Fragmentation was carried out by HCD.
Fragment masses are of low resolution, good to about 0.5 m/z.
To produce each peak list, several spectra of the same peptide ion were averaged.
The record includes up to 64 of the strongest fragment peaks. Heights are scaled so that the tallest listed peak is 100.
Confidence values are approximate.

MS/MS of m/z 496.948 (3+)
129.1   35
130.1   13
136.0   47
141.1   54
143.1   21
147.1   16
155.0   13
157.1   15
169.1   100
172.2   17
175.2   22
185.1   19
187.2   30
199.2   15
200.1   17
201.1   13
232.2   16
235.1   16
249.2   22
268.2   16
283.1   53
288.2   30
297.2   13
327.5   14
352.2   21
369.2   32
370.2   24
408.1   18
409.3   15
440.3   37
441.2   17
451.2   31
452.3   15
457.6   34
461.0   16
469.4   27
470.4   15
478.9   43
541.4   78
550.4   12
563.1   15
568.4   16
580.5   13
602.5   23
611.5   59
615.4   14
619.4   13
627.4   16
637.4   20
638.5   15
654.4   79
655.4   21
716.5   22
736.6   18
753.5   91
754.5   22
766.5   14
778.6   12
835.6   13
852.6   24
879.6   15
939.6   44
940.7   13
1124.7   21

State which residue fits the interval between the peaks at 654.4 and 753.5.
With a residue mass of 99.1, valine (V) matches the gap of 99.1.

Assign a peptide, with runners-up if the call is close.
APVPGQSVVLTAHGR
Conf.: almost certain, 99%

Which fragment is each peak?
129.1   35 ?
130.1   13 ?
136.0   47 ?
141.1   54 a2
143.1   21 ?
147.1   16 ?
155.0   13 ?
157.1   15 y1-H2O
169.1   100 b2
172.2   17 ?
175.2   22 y1
185.1   19 y3++
187.2   30 ?
199.2   15 ?
200.1   17 ?
201.1   13 ?
232.2   16 y2
235.1   16 ?
249.2   22 ?
268.2   16 b3
283.1   53 ?
288.2   30 ?
297.2   13 ?
327.5   14 ?
352.2   21 ?
369.2   32 y3
370.2   24 ?
408.1   18 y12+++
409.3   15 ?
440.3   37 y4
441.2   17 ?
451.2   31 ?
452.3   15 ?
457.6   34 ?
461.0   16 ?
469.4   27 ?
470.4   15 ?
478.9   43 ?
541.4   78 y5
550.4   12 b6
563.1   15 y11++
568.4   16 ?
580.5   13 ?
602.5   23 y12-H2O++
611.5   59 y12++
615.4   14 ?
619.4   13 ?
627.4   16 ?
637.4   20 b7
638.5   15 ?
654.4   79 y6
655.4   21 y6 isotope
716.5   22 ?
736.6   18 ?
753.5   91 y7
754.5   22 y7 isotope
766.5   14 ?
778.6   12 ?
835.6   13 b9
852.6   24 y8
879.6   15 ?
939.6   44 y9
940.7   13 y9 isotope
1124.7   21 y11

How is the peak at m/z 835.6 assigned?
That's b9 at m/z 835.6, in other words the first 9 residues (APVPGQSVV), charge 1+.

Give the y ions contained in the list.
y1, y2, y3, y4, y5, y6, y7, y8, y9, y11 and y12.

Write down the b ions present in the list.
b2, b3, b6, b7 and b9.